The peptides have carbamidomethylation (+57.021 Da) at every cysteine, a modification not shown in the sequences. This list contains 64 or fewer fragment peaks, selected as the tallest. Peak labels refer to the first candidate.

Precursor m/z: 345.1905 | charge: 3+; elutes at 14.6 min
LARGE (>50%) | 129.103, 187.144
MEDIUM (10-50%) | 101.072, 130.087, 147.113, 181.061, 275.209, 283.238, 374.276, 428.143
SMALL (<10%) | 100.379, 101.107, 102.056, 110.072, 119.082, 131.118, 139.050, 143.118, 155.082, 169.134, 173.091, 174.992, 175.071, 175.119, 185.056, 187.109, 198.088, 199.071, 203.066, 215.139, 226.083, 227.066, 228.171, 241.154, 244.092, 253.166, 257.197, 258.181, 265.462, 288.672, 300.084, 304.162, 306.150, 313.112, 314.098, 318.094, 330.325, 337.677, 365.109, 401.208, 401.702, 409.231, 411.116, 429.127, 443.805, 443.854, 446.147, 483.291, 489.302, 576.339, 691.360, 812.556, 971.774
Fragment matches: 147.113 [y1 +K], 275.209 [y2 +K], 374.276 [y3 +V], 489.302 [y4 +D], 576.339 [y5 +S], 288.672 [y5++], 691.360 [y6 +D], 215.139 [b2 +TI], 129.103 [y1-H2O], 130.087 [y1-NH3], 257.197 [y2-H2O], 258.181 [y2-NH3], 337.677 [y6-NH3++], 401.208 [y7-H2O++], 401.702 [y7-NH3++], 187.144 [a2], 175.071 [int(DS-CO)], 185.056 [int(DS-H2O)], 203.066 [int(DS)], 228.171 [int(VK)], 244.092 [int(QD)], 300.084 [int(DSD-H2O)], 318.094 [int(DSD)], 101.072 [Imm-Q], 101.107 [Imm-K]
Leading candidate: TIQDSDVKK - 0.99
Matched intensity: 73% | Bonds covered: 7 of 8 | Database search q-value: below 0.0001 | Source protein: Molybdate ABC transporter substrate-binding protein (yvgL, A0A0B7GW14) | Protein positions: 126-134 | Order not shown by the fragments: T1-I2

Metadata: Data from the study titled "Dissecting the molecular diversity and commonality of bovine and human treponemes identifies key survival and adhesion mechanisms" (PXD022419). Sample details: material: cell pellet. Proteolytic enzyme: trypsin. For these measurements the instrument was Q Exactive.